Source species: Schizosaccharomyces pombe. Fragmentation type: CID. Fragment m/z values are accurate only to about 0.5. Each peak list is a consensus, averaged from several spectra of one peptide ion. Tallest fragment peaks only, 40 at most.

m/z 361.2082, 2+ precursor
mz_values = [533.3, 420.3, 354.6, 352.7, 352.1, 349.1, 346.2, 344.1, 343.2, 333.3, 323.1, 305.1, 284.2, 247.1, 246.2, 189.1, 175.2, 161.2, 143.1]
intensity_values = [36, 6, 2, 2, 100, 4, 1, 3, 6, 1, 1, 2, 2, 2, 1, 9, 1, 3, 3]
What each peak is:
y2 +VK 246.2
y4 +SS 420.3
y5 +L 533.3
b2 +ST 189.1
b3-H2O 284.2
a2 161.2
precursor-H2O(2+) 352.1
Candidate: STLSSVK
Match confidence: 0.98
Modifications: none; Formula: C30H56N8O12; Calculated monoisotopic mass: 720.4018 Da; Share of listed intensity explained: 85%; Cleavages seen: 3 of 6; Species: Schizosaccharomyces pombe